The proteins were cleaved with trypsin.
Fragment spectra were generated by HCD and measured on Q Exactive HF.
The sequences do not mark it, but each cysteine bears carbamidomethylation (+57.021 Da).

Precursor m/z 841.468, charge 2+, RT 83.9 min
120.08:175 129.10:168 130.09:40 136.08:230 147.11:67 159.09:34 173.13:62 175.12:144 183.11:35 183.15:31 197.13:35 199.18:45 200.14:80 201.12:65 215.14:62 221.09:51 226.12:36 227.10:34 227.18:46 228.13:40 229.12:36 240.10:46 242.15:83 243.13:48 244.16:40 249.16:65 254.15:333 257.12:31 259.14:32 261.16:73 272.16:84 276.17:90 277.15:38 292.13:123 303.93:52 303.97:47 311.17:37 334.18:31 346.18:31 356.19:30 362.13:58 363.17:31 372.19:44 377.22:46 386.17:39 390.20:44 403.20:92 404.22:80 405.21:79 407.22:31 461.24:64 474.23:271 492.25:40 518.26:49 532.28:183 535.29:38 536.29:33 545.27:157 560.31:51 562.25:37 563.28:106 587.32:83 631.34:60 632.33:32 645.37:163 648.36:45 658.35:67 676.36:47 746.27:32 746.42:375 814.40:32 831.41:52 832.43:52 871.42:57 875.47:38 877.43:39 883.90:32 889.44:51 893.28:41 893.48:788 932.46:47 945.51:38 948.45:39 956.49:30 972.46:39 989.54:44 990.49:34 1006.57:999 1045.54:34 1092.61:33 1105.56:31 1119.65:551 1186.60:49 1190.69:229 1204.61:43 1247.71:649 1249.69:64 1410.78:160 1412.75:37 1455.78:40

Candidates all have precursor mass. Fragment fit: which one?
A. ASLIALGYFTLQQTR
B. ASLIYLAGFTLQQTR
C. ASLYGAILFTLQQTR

C
Totals of matched b and y ions: 9 for A, 9 for B and 15 for C.

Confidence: firm
Fragment assignments:
imm F	120.08
imm Y	136.08
int SL-CO	173.13
y1	175.12
int SL-H2O	183.11
int TL-H2O	197.13
int IL-CO	199.18
int SL	201.12
int TL	215.14
int YG	221.09
int IL	227.18
int LQ	242.15
a3	244.16
int LY-CO	249.16
b3-H2O	254.15
int QQ	257.12
y2-NH3	259.14
b3	272.16
y2	276.17
int LY	277.15
int YGA	292.13
int LYG	334.18
int LYGA	405.21
b5-H2O	474.23
b5	492.25
y4	532.28
b6-H2O	545.27
b6	563.28
y5	645.37
b7-H2O	658.35
b7	676.36
y6	746.42
y7-H2O	875.47
y7	893.48
y8-NH3	989.54
y8	1006.57
y9	1119.65
y10	1190.69
y11	1247.71
y12	1410.78